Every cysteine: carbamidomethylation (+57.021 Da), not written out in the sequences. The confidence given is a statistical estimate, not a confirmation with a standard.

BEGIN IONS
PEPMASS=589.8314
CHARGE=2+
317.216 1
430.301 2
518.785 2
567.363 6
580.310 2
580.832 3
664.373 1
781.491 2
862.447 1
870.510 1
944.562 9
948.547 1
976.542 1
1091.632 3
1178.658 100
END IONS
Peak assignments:
317.216,y3
430.301,y4
567.363,y5
580.832,p-H2O^2
781.491,y6
862.447,b6
944.562,y7
1091.632,y8
1178.658,p
Call: SFYK[+86.0368]HILGK
How sure: 90%
Alternative assignments: n/a
Modifications: hydroxyisobutyrylation on K4; Molecular formula: C57H87N13O14; Theoretical neutral mass: 1177.6495 Da; Mass error: -1.1 ppm; Explained intensity: 94%; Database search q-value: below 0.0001; Organism: Mus musculus; Order not shown by the fragments: L7-K9

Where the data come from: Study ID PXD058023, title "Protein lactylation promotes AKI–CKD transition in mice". The sample originates from Mus musculus. Protein digestion was performed with trypsin. Instrument used: timsTOF Pro. Processing: isotope clusters collapsed and converted to charge 1; other peaks left as measured.